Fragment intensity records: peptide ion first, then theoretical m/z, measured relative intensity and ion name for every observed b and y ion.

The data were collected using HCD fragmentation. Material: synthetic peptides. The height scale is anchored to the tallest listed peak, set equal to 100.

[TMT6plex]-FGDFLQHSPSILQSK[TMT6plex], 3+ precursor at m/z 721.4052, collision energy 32
376.276	56	y1+
377.239	12	b1+
463.308	29	y2+
501.313	22	y7++
537.782	40	b7++
544.829	10	y8++
549.287	15	b3+
581.298	72	b8++
591.366	34	y3+
613.359	5	y9++
629.825	8	b9++
673.341	14	b10++
696.355	14	b4+
704.450	42	y4+
786.425	12	b12++
809.440	23	b5+
817.534	11	y5+
904.567	9	y6+
937.498	61	b6+
1001.619	100	y7+
1074.557	10	b7+
1088.651	20	y8+
1161.589	13	b8+

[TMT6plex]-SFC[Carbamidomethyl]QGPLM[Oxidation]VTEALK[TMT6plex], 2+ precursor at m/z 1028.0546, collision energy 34
317.202	36	b1+
376.276	100	y1+
464.271	31	b2+
489.360	40	y2+
560.397	50	y3+
623.868	1	y9++
624.301	38	b3+
652.378	1	y10++
689.440	23	y4+
752.360	52	b4+
790.487	39	y5+
809.381	41	b5+
889.556	20	y6+
906.434	3	b6+
1019.518	38	b7+
1036.591	4	y7+
1149.675	1	y8+
1166.554	6	b8+
1246.728	4	y9+
1265.622	4	b9+
1303.749	7	y10+
1366.670	2	b10+
1566.749	1	b12+
1679.833	1	b13+

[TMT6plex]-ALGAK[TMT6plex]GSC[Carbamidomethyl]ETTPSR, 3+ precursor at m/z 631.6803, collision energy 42
175.119	100	y1+
262.151	3	y2+
301.207	34	b1+
359.204	22	y3+
414.291	16	b2+
450.308	12	b5++
460.251	5	y4+
471.313	14	b3+
478.818	9	b6++
522.334	9	b7++
542.350	12	b4+
561.299	19	y5+
602.350	16	b8++
666.871	21	b9++
676.346	5	y10++
690.342	7	y6+
717.395	17	b10++
740.375	10	y12++
767.919	7	b11++
796.917	7	y13++
859.961	17	b13++
994.426	10	y9+

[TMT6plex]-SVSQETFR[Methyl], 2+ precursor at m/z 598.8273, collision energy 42
189.135	100	y1+
317.202	50	b1+
336.203	15	y2+
416.271	44	b2+
437.251	33	y3+
503.303	40	b3+
566.293	7	y4+
631.361	50	b4+
694.352	8	y5+
760.404	65	b5+
781.384	25	y6+
861.452	31	b6+
880.452	15	y7+
1008.520	5	b7+

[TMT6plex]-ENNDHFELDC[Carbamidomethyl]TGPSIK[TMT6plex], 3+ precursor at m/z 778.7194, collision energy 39
337.226	4	y4++
359.213	5	b1+
376.276	54	y1+
420.196	100	b5++
473.256	5	b2+
489.360	19	y2+
493.730	32	b6++
558.251	63	b7++
576.392	17	y3+
587.299	8	b3+
614.793	10	b8++
672.307	25	b9++
673.445	35	y4+
702.326	94	b4+
730.466	38	y5+
752.322	1	b10++
831.514	13	y6+
839.385	23	b5+
986.453	4	b6+
991.544	8	y7+
1106.571	6	y8+
1115.495	3	b7+
1219.655	2	y9+
1343.607	2	b9+
1348.698	1	y10+

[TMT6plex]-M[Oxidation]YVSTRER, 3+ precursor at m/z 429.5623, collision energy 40
175.119	100	y1+
230.635	15	y3++
281.159	23	y4++
304.162	14	y2+
324.675	5	y5++
374.209	12	y6++
377.206	24	b1+
455.741	27	y7++
460.263	9	y3+
540.269	7	b2+
648.342	15	y5+
747.411	10	y6+

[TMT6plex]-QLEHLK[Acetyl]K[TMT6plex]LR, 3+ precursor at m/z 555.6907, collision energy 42
175.119	88	y1+
288.203	14	y2+
358.229	67	b1+
369.211	48	b4++
408.287	6	y4++
425.753	4	b5++
464.829	10	y5++
471.313	39	b2+
510.806	15	b6++
533.358	50	y6++
597.880	15	y7++
600.355	100	b3+
645.461	9	y3+
654.422	25	y8++
689.435	7	b7++
737.414	42	b4+
815.566	19	y4+
850.498	13	b5+
928.651	18	y5+
1020.604	11	b6+
1065.709	10	y6+
1194.752	6	y7+
1307.836	4	y8+

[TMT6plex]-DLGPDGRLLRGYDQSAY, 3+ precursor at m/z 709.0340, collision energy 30
182.081	9	y1+
345.197	9	b1+
699.860	100	y12++
727.382	50	b5+
829.447	5	b13++
890.952	5	y16++

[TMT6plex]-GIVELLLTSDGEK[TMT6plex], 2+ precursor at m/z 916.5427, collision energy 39
287.192	33	b1+
376.276	49	y1+
400.276	62	b2+
499.344	41	b3+
505.318	8	y2+
562.340	100	y3+
628.387	100	b4+
677.367	15	y4+
741.471	74	b5+
764.399	27	y5+
854.555	70	b6+
865.446	44	y6+
967.639	31	b7+
978.531	34	y7+
1068.687	8	b8+
1091.615	25	y8+
1204.699	16	y9+
1270.746	15	b10+
1333.741	12	y10+
1432.810	12	y11+

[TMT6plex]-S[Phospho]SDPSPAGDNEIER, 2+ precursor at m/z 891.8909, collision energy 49
175.119	100	y1+
304.162	16	y2+
397.169	9	b1+
417.246	24	y3+
484.201	8	b2+
546.288	7	y4+
599.228	15	b3+
660.331	48	y5+
783.312	2	b5+
832.380	3	y7+
903.417	4	y8+
1000.469	7	y9+
1184.554	22	y11+